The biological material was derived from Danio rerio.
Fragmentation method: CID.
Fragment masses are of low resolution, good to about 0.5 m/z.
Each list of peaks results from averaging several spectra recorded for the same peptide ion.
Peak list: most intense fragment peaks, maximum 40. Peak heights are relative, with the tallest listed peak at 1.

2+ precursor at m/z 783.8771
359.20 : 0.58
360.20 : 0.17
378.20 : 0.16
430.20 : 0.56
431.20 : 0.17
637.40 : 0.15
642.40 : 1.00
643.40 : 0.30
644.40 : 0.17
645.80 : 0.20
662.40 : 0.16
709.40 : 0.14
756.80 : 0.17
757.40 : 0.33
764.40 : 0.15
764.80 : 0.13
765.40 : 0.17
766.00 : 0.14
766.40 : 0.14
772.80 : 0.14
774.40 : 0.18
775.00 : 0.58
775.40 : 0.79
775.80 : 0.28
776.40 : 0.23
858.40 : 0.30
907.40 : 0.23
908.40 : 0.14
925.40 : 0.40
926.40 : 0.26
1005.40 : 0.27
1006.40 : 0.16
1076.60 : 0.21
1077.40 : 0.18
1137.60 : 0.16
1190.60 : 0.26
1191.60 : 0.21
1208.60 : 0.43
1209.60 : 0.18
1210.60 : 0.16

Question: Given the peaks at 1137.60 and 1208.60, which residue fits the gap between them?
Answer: They sit 71.00 apart, and that matches alanine (A) (residue mass 71.04).

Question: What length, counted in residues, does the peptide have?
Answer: 14 residues.

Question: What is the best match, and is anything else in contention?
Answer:
#1 LYTLAM(+15.99)TDPDAPSR	99%

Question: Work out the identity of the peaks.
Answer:
y_3: 359.20
b_3: 378.20
y_4: 430.20
y_4 M+1: 431.20
y_6: 642.40
y_6 M+1: 643.40
y_12^2: 645.80
b_6: 709.40
y_7: 757.40
precursor-H2O^2: 775.00
y_8: 858.40
b_8-H2O: 907.40
b_8-H2O M+1: 908.40
b_8: 925.40
b_8 M+1: 926.40
y_9: 1005.40
y_9 M+1: 1006.40
y_10: 1076.60
y_10 M+1: 1077.40
b_10: 1137.60
b_11-H2O: 1190.60
b_11-H2O M+1: 1191.60
b_11: 1208.60
b_11 M+1: 1209.60

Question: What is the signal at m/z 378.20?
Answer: m/z: 378.20 | Ion: b_3 | Description: the first 3 residues (LYT), charge 1+

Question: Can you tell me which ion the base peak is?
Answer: At m/z 642.40: y_6, corresponding to the last 6 residues (PDAPSR), charge 1+.

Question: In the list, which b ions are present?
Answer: b3, b6, b8, b10 and b11.

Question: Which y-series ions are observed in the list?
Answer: y3, y4, y6, y7, y8, y9, y10 and y12.